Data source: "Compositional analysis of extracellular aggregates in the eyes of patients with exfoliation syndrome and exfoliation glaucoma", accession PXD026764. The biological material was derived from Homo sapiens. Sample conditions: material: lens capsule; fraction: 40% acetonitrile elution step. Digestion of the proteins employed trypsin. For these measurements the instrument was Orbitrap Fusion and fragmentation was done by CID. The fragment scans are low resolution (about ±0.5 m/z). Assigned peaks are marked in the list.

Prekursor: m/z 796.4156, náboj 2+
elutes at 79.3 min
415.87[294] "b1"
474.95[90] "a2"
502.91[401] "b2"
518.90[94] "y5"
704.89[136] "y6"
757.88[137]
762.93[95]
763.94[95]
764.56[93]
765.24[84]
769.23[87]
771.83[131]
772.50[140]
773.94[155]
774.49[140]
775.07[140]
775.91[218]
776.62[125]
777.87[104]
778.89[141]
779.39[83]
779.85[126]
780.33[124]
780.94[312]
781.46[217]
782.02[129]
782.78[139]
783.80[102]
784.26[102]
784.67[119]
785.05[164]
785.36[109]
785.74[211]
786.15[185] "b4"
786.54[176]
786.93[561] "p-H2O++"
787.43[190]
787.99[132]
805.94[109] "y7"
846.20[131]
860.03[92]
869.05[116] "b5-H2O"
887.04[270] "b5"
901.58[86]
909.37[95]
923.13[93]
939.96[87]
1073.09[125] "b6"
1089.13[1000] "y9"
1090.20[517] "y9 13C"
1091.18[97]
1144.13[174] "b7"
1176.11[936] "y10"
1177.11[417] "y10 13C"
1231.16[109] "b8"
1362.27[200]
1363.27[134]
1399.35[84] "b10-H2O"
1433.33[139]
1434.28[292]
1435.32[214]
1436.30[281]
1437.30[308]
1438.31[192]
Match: (+229.16)-WSPWTWASSVR (95%)
Modifications: a TMT 6/10/11-plex tag on the N-terminus
Chemical formula: C73[13C]4H107N18[15N]O18
Calculated mass: 1590.8146 Da
Precursor mass error: +1.3 ppm
Explained intensity: 45%
Bond coverage: 7 of 10
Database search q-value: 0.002
Source protein: Semaphorin-3C (SEMA3C, Q99985)
Protein positions: 674-684
Organism: Homo sapiens